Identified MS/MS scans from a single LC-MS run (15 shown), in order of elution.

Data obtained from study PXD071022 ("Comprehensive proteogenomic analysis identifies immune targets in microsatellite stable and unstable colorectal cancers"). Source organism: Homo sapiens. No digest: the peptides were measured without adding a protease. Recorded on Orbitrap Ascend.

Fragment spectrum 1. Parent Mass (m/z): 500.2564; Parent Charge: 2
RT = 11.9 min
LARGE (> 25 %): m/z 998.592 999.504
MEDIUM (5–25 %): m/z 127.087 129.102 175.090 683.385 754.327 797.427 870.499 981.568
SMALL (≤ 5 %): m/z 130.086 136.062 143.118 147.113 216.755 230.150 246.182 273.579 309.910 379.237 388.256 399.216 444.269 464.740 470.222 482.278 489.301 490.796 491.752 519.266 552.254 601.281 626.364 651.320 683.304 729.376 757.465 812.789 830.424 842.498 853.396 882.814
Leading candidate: AMNGHTAAVK
Assignment confidence: 0.99
Precursor mass error: +1.5 ppm; Measured neutral mass: 998.498 Da; Residues whose order the peaks leave open: none
Ions assigned: {"129.102": "y1-H2O", "130.086": "y1-NH3", "147.113": "y1", "175.090": "a2", "246.182": "y2", "388.256": "y4", "399.216": "y8^2", "464.740": "y9^2", "489.301": "y5", "626.364": "y6", "683.304": "b7", "683.385": "y7", "754.327": "b8", "797.427": "y8", "853.396": "b9", "999.504": "precursor"}

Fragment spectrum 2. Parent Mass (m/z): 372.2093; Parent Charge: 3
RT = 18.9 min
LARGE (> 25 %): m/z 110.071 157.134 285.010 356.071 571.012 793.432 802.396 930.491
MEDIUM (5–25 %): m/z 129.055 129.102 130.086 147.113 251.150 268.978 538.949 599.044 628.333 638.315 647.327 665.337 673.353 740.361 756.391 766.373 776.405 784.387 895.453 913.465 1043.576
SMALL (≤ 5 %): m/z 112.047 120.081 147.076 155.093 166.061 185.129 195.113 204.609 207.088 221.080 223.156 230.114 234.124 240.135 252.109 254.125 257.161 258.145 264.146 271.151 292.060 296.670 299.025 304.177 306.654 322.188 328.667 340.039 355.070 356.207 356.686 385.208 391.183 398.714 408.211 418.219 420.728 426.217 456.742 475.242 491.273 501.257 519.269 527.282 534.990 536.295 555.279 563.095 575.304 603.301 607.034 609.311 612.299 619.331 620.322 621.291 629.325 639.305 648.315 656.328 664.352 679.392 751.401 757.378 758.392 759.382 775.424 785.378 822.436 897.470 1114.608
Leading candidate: ALHNRFTQK
Assignment confidence: 0.99
Precursor mass error: +1.6 ppm; Measured neutral mass: 1113.606 Da; Residues whose order the peaks leave open: F6-T7
Ions assigned: {"110.071": "immonium H", "120.081": "immonium F", "129.102": "y1-H2O", "130.086": "y1-NH3", "147.113": "y1", "157.134": "a2", "185.129": "b2", "257.161": "y2-H2O", "258.145": "y2-NH3", "296.670": "b5^2", "304.177": "b3-H2O", "322.188": "b3", "408.211": "internal HNR", "418.219": "b4-H2O", "420.728": "b7^2", "456.742": "y7-H2O^2", "519.269": "internal NRFT", "555.279": "internal HNRF", "575.304": "b5-NH3", "679.392": "y5", "775.424": "y6-H2O", "776.405": "y6-NH3", "793.432": "y6", "822.436": "b7-H2O", "913.465": "y7-NH3", "930.491": "y7", "1043.576": "y8", "1114.608": "precursor"}

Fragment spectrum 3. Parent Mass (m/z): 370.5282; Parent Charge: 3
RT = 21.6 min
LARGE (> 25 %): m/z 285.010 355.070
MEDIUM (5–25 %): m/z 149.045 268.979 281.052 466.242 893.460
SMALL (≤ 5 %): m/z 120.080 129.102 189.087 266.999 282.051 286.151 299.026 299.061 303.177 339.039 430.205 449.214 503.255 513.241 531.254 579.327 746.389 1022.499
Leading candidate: RESGTIQRY
Assignment confidence: 0.90
Precursor mass error: +0.2 ppm; Measured neutral mass: 1108.563 Da; Residues whose order the peaks leave open: R1-E2, S3-G4, Q7-Y9
Ions assigned: {"286.151": "b2", "430.205": "b4", "449.214": "y3-NH3", "466.242": "y3", "503.255": "a5", "513.241": "b5-H2O", "531.254": "b5", "579.327": "y4"}

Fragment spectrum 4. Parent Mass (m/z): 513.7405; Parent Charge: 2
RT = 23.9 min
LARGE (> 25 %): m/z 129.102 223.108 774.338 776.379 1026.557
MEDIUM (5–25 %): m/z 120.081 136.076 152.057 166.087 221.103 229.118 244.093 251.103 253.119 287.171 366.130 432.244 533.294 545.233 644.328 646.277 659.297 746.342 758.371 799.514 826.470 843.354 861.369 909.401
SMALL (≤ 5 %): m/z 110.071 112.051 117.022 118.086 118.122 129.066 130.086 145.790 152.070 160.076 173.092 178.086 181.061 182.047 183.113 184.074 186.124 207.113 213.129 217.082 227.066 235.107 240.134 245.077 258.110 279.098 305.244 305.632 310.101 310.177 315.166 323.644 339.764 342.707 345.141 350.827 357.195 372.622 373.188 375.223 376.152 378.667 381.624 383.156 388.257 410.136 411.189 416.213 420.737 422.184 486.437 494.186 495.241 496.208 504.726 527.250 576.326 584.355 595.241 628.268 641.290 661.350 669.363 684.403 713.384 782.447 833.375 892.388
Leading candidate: SYDQTGKEV
Assignment confidence: 0.99
Precursor mass error: -0.1 ppm; Measured neutral mass: 1025.466 Da; Residues whose order the peaks leave open: S1-Y2, K7-E8
Ions assigned: {"118.086": "y1", "136.076": "immonium Y", "223.108": "a2", "229.118": "y2-H2O", "251.103": "b2", "287.171": "internal TGK", "315.166": "internal GKE", "345.141": "internal DQT", "366.130": "b3", "375.223": "y3", "416.213": "internal TGKE", "432.244": "y4", "494.186": "b4", "533.294": "y5", "595.241": "b5", "644.328": "y6-NH3", "661.350": "y6", "758.371": "y7-H2O", "776.379": "y7", "909.401": "b8"}

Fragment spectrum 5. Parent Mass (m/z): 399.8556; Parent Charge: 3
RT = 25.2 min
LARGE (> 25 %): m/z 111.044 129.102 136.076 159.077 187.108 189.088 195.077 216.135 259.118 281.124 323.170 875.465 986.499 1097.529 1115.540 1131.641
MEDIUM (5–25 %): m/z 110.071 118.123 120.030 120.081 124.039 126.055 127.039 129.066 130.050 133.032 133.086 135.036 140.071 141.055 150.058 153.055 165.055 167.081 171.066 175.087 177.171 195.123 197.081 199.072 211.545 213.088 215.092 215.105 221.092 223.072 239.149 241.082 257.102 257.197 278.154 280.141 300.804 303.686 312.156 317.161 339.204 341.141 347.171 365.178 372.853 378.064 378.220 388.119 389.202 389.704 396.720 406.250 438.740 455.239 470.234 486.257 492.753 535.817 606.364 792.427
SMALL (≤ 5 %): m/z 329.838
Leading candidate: EEM[Oxidation]DASIKKM
Assignment confidence: 0.90
Precursor mass error: +2.7 ppm; Measured neutral mass: 1196.545 Da; Residues whose order the peaks leave open: S6-I7
Ions assigned: {"150.058": "y1", "241.082": "b2-H2O", "278.154": "y2", "303.686": "y5^2", "339.204": "y6^2", "388.119": "b3-H2O", "396.720": "y7^2", "406.250": "y3", "470.234": "y8^2", "606.364": "y5", "792.427": "y7", "875.465": "y8-CH4SO"}

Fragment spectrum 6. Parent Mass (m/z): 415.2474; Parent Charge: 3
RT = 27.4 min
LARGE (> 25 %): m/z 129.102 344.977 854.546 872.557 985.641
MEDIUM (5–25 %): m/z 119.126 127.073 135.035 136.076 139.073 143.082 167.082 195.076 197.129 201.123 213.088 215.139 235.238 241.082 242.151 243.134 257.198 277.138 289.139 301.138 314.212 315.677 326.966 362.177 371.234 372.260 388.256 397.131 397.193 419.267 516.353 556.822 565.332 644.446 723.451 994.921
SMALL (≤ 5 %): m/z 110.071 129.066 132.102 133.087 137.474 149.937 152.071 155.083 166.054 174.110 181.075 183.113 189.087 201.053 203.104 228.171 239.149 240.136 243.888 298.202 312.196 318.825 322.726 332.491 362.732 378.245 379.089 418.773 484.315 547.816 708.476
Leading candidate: EEIEVKKKQL
Assignment confidence: 0.99
Precursor mass error: +1.6 ppm; Measured neutral mass: 1242.720 Da; Residues whose order the peaks leave open: K8-Q9
Ions assigned: {"132.102": "y1", "228.171": "internal VK", "241.082": "b2-H2O", "242.151": "y2-H2O", "243.134": "y2-NH3", "257.198": "internal KK", "314.212": "y5-NH3^2", "322.726": "y5^2", "372.260": "y6^2", "388.256": "y3", "484.315": "y8-H2O^2", "516.353": "y4", "547.816": "b9-H2O^2", "556.822": "b9^2", "644.446": "y5", "854.546": "y7-H2O", "872.557": "y7", "985.641": "y8"}

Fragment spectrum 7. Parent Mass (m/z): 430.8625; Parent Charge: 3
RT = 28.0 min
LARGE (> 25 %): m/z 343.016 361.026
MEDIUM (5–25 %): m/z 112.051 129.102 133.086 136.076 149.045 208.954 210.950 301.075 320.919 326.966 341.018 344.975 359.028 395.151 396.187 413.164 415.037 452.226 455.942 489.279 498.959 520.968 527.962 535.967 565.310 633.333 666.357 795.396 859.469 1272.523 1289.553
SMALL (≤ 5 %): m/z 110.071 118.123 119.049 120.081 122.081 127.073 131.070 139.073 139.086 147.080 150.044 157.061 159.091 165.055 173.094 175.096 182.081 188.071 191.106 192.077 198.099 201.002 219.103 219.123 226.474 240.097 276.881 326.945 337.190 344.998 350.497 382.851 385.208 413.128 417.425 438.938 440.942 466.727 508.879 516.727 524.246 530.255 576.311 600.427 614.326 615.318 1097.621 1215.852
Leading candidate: NEDHETIRNY
Assignment confidence: 0.90
Precursor mass error: +1.6 ppm; Measured neutral mass: 1289.566 Da; Residues whose order the peaks leave open: N1-E2, R8-N9
Ions assigned: {"110.071": "immonium H", "136.076": "immonium Y", "182.081": "y1", "452.226": "y3", "466.727": "y7^2", "524.246": "y8^2", "565.310": "y4", "666.357": "y5", "795.396": "y6"}

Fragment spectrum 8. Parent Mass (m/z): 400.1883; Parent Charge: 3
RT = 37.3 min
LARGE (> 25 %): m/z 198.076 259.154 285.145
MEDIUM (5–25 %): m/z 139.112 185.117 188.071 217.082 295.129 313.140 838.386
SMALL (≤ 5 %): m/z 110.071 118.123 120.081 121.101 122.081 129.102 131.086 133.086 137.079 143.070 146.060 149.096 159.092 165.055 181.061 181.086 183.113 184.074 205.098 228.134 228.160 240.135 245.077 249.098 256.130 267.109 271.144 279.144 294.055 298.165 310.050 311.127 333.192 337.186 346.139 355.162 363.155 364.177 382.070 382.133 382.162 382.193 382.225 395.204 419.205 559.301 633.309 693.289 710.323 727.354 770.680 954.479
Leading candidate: DEVQQHEKW
Assignment confidence: 0.90
Precursor mass error: +1.3 ppm; Measured neutral mass: 1197.543 Da; Residues whose order the peaks leave open: D1-E2, V3-Q4, Q5-E7
Ions assigned: {"110.071": "immonium H", "159.092": "immonium W", "205.098": "y1", "217.082": "a2", "245.077": "b2", "333.192": "y2", "364.177": "y5^2", "419.205": "y6-H2O^2", "710.323": "y5-NH3", "727.354": "y5", "838.386": "y6-NH3", "954.479": "y7"}

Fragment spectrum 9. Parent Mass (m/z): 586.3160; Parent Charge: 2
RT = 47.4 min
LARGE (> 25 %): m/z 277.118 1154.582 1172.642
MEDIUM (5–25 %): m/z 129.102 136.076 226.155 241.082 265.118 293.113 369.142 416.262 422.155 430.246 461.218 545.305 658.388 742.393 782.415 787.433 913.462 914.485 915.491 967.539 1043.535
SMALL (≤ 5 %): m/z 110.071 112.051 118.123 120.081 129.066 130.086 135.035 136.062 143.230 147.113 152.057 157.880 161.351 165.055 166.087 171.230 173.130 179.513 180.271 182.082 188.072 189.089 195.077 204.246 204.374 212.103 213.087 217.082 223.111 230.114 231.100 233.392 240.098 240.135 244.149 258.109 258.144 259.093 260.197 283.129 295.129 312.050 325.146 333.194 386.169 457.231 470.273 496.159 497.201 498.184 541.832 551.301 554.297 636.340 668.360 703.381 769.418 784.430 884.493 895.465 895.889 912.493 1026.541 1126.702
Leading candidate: KEFVTHPKW
Assignment confidence: 0.90
Precursor mass error: -1.0 ppm; Measured neutral mass: 1170.617 Da; Residues whose order the peaks leave open: F3-V4, T5-H6
Ions assigned: {"110.071": "immonium H", "120.081": "immonium F", "240.135": "b2-H2O", "258.144": "b2", "333.194": "y2", "430.246": "y3", "668.360": "y5", "742.393": "b6", "914.485": "y7", "967.539": "b8", "1043.535": "y8"}
Likely also present: QEQEIEQRL, charge 2, m/z 586.80; its peaks: b2 258.109, b3 386.169, y3 416.262, y4 545.305, y5 658.388, y6 787.433, y7 915.491

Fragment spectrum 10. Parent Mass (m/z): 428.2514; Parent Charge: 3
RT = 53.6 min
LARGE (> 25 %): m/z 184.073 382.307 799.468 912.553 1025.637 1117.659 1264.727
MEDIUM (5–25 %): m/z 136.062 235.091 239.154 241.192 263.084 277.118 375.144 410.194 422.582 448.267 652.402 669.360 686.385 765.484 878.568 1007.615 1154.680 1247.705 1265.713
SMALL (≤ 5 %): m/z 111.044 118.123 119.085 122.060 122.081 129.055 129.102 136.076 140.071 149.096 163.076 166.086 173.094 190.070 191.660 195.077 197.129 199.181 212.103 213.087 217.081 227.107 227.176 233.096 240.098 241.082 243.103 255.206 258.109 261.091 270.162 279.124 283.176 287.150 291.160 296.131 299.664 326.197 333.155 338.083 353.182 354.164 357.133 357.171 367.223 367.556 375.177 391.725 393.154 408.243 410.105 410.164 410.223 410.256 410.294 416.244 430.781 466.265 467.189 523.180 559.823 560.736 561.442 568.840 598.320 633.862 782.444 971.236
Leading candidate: QEILLAHRRF
Assignment confidence: 0.99
Precursor mass error: +1.4 ppm; Measured neutral mass: 1281.732 Da; Residues whose order the peaks leave open: A6-R9
Ions assigned: {"166.086": "y1", "240.098": "b2-H2O", "241.082": "b2-NH3", "258.109": "b2", "299.664": "y4-NH3^2", "353.182": "b3-H2O", "354.164": "b3-NH3", "391.725": "y6-NH3^2", "448.267": "y7-NH3^2", "466.265": "b4-H2O", "568.840": "y9-H2O^2", "598.320": "y4-NH3", "669.360": "y5-NH3", "686.385": "y5", "782.444": "y6-NH3", "799.468": "y6", "912.553": "y7", "1025.637": "y8", "1117.659": "b9", "1154.680": "y9"}

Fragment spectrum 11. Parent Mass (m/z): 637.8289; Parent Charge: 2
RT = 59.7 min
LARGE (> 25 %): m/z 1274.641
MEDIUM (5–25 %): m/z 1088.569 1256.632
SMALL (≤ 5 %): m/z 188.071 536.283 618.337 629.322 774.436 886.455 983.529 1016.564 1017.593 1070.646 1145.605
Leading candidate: EELERGIRSW
Assignment confidence: 0.90
Precursor mass error: +1.4 ppm; Measured neutral mass: 1273.643 Da; Residues whose order the peaks leave open: L3-E4, G6-R8, S9-W10
Ions assigned: {"618.337": "y5", "629.322": "precursor-NH3^2", "774.436": "y6", "886.455": "y7-NH3", "983.529": "b8", "1016.564": "y8", "1145.605": "y9", "1274.641": "precursor"}

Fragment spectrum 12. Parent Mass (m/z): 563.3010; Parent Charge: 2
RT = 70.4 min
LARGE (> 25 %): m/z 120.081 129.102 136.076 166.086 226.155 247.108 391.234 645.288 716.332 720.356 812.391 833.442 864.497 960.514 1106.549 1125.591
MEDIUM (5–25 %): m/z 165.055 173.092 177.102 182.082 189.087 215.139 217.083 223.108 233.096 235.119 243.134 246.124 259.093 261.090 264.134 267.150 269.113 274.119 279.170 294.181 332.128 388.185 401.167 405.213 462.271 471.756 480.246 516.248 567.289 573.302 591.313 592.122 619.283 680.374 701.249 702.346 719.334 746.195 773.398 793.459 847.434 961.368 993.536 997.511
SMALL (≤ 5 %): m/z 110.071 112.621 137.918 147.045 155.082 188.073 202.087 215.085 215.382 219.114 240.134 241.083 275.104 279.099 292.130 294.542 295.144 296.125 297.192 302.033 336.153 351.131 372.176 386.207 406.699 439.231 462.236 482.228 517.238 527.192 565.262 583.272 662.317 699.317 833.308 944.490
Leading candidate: KEQEFGKLF
Assignment confidence: 0.99
Precursor mass error: +0.7 ppm; Measured neutral mass: 1124.587 Da; Residues whose order the peaks leave open: E2-Q3, E4-F5
Ions assigned: {"120.081": "immonium F", "166.086": "y1", "240.134": "b2-H2O", "279.170": "y2", "386.207": "b3", "471.756": "b8-H2O^2", "645.288": "b5-NH3", "662.317": "b5", "719.334": "b6", "847.434": "b7", "960.514": "b8", "997.511": "y8", "1125.591": "precursor"}
Likely also present: QYLEEAPKF, charge 2, m/z 562.79; its peaks: b2 292.130, y2 294.181, y3 391.234, b3 405.213, y4 462.271, y5 591.313, y6 720.356, y7 833.442

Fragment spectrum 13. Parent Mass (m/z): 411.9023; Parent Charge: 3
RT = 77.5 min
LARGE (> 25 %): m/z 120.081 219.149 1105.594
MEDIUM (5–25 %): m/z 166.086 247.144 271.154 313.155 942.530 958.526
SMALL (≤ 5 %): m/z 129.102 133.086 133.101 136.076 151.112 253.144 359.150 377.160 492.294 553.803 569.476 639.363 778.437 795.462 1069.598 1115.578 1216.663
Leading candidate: KYFRFIGRF
Assignment confidence: 0.99
Precursor mass error: +2.6 ppm; Measured neutral mass: 1232.685 Da; Residues whose order the peaks leave open: I6-R8
Ions assigned: {"120.081": "immonium F", "136.076": "immonium Y", "166.086": "y1", "492.294": "y4", "639.363": "y5", "778.437": "y6-NH3", "795.462": "y6", "942.530": "y7", "1105.594": "y8"}

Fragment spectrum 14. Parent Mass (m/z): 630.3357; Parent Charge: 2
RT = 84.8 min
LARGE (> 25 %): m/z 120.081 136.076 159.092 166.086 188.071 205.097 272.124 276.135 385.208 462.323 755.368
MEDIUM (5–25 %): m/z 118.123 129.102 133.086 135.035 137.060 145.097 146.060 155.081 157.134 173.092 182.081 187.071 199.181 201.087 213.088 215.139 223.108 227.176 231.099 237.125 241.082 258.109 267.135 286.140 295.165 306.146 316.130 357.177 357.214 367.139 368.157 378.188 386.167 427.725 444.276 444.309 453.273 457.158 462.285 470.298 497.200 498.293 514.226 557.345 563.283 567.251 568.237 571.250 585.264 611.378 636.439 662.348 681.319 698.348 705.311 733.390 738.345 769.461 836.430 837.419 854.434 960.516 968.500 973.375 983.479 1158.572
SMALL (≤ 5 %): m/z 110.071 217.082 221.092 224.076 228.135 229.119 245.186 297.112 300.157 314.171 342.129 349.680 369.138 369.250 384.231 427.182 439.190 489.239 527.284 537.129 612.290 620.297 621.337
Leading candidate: GEINIAVTKEW
Assignment confidence: 0.90
Precursor mass error: +0.9 ppm; Measured neutral mass: 1258.657 Da; Residues whose order the peaks leave open: G1-E2, N4-I5, T8-E10
Ions assigned: {"159.092": "immonium W", "187.071": "b2", "205.097": "y1", "300.157": "b3", "316.130": "y2-H2O", "527.284": "b5", "563.283": "y4", "662.348": "y5", "733.390": "y6", "960.516": "y8"}
Likely also present: QEQQALGVEAW, charge 2, m/z 629.81; its peaks: b2 258.109, y2 276.135, b3 386.167, b4 514.226, b5 585.264, b6 698.348, b7 755.368, b8 854.434, b9 983.479

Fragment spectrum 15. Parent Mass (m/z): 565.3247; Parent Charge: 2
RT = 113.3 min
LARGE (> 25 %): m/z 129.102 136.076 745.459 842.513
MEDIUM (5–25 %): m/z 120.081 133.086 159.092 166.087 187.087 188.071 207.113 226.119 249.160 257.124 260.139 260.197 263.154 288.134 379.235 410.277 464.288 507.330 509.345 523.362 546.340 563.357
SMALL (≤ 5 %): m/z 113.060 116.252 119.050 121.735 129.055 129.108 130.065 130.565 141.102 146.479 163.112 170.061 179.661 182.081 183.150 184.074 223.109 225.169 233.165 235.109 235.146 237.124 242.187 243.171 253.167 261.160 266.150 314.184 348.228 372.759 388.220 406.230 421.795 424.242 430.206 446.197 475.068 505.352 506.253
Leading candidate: TWPPAIKLGF
Assignment confidence: 0.99
Precursor mass error: +1.5 ppm; Measured neutral mass: 1128.635 Da; Residues whose order the peaks leave open: T1-W2, P4-I6, K7-L8
Ions assigned: {"120.081": "immonium F", "159.092": "immonium W", "166.087": "y1", "223.109": "y2", "242.187": "internal IK", "260.139": "a2", "266.150": "internal PPA", "288.134": "b2", "379.235": "internal PPAI", "410.277": "internal PAIK", "464.288": "y4", "507.330": "internal PPAIK", "523.362": "internal PAIKL", "745.459": "y7", "842.513": "y8"}